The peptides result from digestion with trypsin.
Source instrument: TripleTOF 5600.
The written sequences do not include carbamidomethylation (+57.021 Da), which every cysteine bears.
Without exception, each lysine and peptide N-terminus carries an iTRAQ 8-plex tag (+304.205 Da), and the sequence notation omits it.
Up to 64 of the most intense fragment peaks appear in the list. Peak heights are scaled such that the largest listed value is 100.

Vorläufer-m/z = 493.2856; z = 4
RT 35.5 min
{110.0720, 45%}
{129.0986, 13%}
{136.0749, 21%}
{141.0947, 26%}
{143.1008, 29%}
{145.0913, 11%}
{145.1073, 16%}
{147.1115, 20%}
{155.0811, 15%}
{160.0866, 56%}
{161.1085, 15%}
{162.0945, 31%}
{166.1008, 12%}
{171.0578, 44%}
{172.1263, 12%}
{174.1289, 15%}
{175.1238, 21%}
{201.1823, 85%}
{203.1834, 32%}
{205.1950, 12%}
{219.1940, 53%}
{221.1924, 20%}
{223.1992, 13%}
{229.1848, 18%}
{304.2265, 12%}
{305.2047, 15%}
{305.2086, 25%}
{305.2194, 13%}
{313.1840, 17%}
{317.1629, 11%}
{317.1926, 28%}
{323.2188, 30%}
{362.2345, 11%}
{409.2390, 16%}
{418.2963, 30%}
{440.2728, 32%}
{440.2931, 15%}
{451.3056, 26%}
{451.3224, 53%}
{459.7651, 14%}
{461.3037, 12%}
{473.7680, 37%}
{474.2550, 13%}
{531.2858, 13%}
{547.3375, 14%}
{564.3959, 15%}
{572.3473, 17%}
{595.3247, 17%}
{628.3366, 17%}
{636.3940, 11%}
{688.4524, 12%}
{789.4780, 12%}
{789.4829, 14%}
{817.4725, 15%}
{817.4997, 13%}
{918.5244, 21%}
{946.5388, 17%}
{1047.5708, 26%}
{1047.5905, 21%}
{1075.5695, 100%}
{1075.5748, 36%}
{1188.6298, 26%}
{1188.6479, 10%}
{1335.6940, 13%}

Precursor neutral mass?
1969.113 Da, found by subtracting 1.00728 from the m/z and multiplying the difference by 4.

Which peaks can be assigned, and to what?
  451.3224 y1
  564.3959 y2
  688.4524 b3
  817.4725 b4
  409.2390 b4++
  946.5388 b5
  473.7680 b5++
  1075.5695 b6
  1188.6479 b7
  1335.6940 b8
  572.3473 b2-NH3
  1047.5708 a6

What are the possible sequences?
RQVEEEIM(ox)ALK - 0.99